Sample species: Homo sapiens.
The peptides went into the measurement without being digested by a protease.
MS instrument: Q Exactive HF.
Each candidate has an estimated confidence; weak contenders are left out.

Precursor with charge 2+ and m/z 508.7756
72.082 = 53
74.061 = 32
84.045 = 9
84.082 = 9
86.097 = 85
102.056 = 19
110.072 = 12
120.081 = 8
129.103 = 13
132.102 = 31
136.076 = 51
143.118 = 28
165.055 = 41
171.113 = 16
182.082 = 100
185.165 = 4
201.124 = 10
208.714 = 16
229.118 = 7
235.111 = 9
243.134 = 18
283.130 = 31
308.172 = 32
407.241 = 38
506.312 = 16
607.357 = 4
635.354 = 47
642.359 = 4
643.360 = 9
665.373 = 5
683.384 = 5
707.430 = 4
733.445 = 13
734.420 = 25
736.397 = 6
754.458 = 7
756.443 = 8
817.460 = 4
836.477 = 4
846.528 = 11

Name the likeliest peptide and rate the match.
  GLHVVEVTY: 99%

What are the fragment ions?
{"72.082": "Imm-V", "74.061": "Imm-T", "84.045": "Imm-E-H2O", "86.097": "Imm-L/I", "102.056": "Imm-E", "110.072": "Imm-H", "136.076": "Imm-Y", "143.118": "a2", "171.113": "b2", "182.082": "y1", "201.124": "int. VT", "229.118": "int. VE", "283.130": "y2", "308.172": "b3", "407.241": "b4", "506.312": "b5", "607.357": "a6", "635.354": "b6", "734.420": "b7", "817.460": "b8-H2O"}

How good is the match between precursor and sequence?
We calculate m/z 508.7742, so the error is +2.8 ppm.

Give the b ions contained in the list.
b2, b3, b4, b5, b6 and b7.